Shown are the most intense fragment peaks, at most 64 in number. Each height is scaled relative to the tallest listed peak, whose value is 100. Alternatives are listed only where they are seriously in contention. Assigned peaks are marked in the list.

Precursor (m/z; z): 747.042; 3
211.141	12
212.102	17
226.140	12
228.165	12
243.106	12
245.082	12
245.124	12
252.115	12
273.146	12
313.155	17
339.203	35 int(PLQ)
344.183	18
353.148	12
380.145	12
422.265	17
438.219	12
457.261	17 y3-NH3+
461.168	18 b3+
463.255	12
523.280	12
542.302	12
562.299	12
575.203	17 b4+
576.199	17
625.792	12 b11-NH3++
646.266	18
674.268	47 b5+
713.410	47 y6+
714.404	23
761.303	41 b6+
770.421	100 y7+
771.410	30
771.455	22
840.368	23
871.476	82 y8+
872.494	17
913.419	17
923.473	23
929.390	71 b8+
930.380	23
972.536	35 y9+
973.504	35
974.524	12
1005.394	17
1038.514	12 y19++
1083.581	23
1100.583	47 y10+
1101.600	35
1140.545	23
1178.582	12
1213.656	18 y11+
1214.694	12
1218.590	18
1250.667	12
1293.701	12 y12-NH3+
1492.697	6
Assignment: YC[+57.0215]HNVSPAPLQTTGPAAWIR 99%
Formula: C100H151N29O28S
Intensity explained: 48%
Bonds covered: 12 of 19
Neutral mass: 2238.104 Da
Residues the ladder does not order: C2-H3, P7-A8, P15-R20

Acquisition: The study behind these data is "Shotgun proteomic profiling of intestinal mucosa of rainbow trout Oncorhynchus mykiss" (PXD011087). The sample was taken from Oncorhynchus mykiss. Conditions of this sample: material: posterior intestinal mucosa; treatment: Yersinia ruckeri biotype 1 (CSF007-82) bath exposure; time: 3 days post exposure; extract: FASP tryptic digest. The proteins were cleaved with trypsin. The measurements were made on TripleTOF 5600.